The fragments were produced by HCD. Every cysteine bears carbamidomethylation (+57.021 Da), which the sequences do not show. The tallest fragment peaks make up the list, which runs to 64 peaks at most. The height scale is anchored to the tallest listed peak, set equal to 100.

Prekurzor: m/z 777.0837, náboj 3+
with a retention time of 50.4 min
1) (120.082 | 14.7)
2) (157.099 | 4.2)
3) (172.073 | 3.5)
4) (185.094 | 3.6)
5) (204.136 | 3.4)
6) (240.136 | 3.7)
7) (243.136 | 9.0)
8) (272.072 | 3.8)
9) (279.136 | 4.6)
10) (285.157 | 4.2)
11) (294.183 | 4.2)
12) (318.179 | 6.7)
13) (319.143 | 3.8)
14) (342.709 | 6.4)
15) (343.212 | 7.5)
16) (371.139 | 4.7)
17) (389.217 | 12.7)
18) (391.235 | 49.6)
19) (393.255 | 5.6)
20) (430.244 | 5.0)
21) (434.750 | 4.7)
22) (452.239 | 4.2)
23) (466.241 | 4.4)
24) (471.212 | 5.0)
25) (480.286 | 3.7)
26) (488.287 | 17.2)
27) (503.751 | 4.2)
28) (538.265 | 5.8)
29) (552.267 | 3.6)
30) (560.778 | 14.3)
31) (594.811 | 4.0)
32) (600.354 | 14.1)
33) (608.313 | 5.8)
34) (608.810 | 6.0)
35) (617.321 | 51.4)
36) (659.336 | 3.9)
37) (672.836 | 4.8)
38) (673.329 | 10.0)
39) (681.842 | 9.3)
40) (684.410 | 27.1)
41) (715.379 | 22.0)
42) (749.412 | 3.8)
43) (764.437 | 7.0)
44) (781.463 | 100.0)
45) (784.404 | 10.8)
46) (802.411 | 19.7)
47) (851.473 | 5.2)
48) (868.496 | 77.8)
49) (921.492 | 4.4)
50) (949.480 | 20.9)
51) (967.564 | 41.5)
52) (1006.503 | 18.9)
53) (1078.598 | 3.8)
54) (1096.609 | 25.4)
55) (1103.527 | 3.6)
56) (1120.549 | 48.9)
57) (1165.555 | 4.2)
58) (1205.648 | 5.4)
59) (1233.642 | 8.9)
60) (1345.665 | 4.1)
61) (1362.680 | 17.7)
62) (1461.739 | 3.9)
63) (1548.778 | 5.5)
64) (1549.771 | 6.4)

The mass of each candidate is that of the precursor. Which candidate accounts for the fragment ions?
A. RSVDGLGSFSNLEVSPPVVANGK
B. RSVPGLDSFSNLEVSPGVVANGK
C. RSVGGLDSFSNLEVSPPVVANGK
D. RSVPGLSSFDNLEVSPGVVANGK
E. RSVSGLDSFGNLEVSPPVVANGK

The answer is E.

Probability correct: 99%
Ions assigned: y8 781.463, y9 868.496, b12++ 617.321, y8++ 391.235, b11 1120.549, y10 967.564, y7 684.410, y11 1096.609, b7 715.379, b9 949.480, b8 802.411, b10 1006.503, b13 1362.680, y5 488.287, imm(F) 120.082, b11++ 560.778, b6 600.354, y4 389.217, b8-H2O 784.404, b13-NH3++ 673.329, b13++ 681.842, LE internal 243.136, b12 1233.642, b3 343.212, y8-NH3 764.437, y3 318.179, y7++ 342.709, b15 isotope 1549.771, b12-NH3++ 608.810, b12-H2O++ 608.313, PPVV internal 393.255, b15 1548.778, y9-NH3 851.473, b4 430.244, b13-H2O++ 672.836, y9++ 434.750, a9 921.492, b9-H2O++ 466.241, GNL internal 285.157, b10++ 503.751, SP-CO internal 157.099, y6++ 294.183, b14 1461.739, y11-H2O 1078.598, FGN internal 319.143, b11-NH3 1103.527, b11-NH3++ 552.267, SP internal 185.094, GN internal 172.073, y2 204.136